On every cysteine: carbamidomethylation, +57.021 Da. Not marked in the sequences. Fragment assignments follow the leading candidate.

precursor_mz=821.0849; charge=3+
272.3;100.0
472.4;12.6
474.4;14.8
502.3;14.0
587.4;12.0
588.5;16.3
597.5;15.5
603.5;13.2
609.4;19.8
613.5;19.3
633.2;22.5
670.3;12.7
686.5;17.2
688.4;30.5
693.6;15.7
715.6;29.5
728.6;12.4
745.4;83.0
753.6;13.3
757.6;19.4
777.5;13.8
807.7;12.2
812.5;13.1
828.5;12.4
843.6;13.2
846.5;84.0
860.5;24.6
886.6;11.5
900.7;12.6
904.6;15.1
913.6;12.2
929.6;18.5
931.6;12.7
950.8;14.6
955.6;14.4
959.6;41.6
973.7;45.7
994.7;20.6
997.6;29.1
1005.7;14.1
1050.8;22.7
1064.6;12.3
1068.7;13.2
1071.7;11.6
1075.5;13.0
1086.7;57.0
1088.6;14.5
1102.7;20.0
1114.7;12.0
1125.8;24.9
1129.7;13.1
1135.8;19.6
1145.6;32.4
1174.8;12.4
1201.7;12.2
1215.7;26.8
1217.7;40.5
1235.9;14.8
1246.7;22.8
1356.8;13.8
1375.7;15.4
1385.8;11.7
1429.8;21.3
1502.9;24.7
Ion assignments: y2 +PR 272.3 | y4 +DD 502.3 | y5 +W 688.4 | y6 +G 745.4 | y7 +T 846.5 | y8 +L 959.6 | y9 +E 1088.6 | y10 +G 1145.6 | y11 +T 1246.7 | y12 +E 1375.7 | y21++ 1174.8 | b6 603.5 | b8 +KE 860.5 | b9 +L 973.7 | b10 +I 1086.7 | b11 +E 1215.7 | b14 +TGE 1502.9 | y7-H2O 828.5 | b5-H2O 472.4 | b8-NH3 843.6 | b9-H2O 955.6 | b10-H2O 1068.7
Peptide call: LSTSTIKELIETGELTGWDDPR 0.99
Modifications: none
Monoisotopic mass: 2460.2384 Da
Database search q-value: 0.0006
Precursor neutral mass: 2460.233 Da

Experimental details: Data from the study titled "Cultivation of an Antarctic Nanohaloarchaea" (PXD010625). Recorded for this sample: run type: fraction series; organism: Candidatus Nanohaloarchaeum antarcticus with Halorubrum lacusprofundi (enrichment co-culture); material: cells (whole cell protein extract); extract: SDS-PAGE gel slice, in-gel trypsin digest; fraction: gel slice 52-95 kDa. Protein digestion was performed with trypsin. Instrument = Orbitrap Fusion Lumos. The fragment scans are low resolution (about ±0.5 m/z).